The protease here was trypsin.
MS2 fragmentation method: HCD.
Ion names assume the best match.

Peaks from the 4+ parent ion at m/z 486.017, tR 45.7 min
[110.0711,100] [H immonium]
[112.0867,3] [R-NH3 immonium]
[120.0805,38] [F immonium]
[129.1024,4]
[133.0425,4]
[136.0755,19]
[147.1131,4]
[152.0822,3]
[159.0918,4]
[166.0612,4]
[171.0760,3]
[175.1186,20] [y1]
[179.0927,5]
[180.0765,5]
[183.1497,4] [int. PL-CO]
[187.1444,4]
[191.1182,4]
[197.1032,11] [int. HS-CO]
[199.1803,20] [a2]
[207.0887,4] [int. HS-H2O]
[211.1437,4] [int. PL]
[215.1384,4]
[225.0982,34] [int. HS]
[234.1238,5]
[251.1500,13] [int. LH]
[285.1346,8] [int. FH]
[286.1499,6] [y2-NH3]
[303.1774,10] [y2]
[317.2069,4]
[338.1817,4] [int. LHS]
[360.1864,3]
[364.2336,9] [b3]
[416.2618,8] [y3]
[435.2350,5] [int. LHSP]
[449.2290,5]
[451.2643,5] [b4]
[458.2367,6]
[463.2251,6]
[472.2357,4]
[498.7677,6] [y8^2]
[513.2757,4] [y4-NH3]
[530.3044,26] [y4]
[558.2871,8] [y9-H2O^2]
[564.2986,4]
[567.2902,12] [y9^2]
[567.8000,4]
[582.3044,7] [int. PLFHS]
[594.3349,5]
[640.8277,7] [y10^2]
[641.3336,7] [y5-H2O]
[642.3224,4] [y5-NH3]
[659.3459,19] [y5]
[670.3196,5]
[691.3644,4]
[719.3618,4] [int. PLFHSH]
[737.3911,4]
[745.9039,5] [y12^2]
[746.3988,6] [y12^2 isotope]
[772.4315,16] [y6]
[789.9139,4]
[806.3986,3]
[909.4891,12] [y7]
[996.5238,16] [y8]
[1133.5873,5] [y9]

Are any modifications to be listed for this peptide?
No modifications to list.

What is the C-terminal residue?
R, that is, arginine.

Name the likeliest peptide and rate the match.
1) LLHSPLFHSHLENLQR, 0.95

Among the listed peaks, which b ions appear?
b3 and b4.

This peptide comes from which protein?
Beta-1,3-N-acetylglucosaminyltransferase radical fringe (RFNG, Q9Y644), residues 252 to 267.

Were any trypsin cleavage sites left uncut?
Zero.